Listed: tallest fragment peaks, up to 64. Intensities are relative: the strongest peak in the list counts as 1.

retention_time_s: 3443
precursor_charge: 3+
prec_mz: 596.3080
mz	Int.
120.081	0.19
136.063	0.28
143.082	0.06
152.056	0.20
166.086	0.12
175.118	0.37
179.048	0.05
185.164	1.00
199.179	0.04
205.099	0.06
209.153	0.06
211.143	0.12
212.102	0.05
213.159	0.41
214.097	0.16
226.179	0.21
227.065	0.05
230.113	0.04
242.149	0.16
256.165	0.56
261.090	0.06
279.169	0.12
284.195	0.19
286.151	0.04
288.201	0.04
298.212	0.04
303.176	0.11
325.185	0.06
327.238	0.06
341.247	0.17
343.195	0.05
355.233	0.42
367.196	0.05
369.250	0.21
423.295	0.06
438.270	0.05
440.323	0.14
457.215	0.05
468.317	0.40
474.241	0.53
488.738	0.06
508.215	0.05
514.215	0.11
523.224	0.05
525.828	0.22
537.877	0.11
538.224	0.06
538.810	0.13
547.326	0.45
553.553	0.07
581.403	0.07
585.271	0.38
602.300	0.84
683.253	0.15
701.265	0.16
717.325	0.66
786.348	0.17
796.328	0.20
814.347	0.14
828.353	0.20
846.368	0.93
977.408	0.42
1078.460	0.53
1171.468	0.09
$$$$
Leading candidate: VIAALLQTMEDQGNQR
Match confidence: very high, 99%
Mods: none
Theoretical neutral mass: 1785.9043 Da
Explained intensity: 68%
Cleavages seen: 13 of 15
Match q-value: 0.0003
Taxon: Homo sapiens
Order taken from the database: V1-I2, G13-N14
Identified fragments:
m/z 143.08: int AA
m/z 175.12: y1
m/z 185.16: a2
m/z 212.10: int QT-H2O
m/z 213.16: b2
m/z 230.11: int QT
m/z 242.15: int LQ
m/z 256.17: int IAA
m/z 261.09: int ME
m/z 284.20: b3
m/z 286.15: y2-NH3
m/z 298.21: int ALL
m/z 303.18: y2
m/z 325.19: int LQT-H2O
m/z 327.24: a4
m/z 343.20: int LQT
m/z 355.23: b4
m/z 369.25: int IAAL
m/z 440.32: a5
m/z 457.22: y4-NH3
m/z 468.32: b5
m/z 474.24: y4
m/z 581.40: b6
m/z 585.27: y5-NH3
m/z 602.30: y5
m/z 717.33: y6
m/z 828.35: y7-H2O
m/z 846.37: y7
m/z 977.41: y8
m/z 1078.46: y9

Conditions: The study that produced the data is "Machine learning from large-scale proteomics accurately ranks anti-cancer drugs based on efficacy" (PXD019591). The sample material stems from Homo sapiens. Experimental condition: material: cancer cell line. The protease used was trypsin. The instrument used was Q Exactive Plus.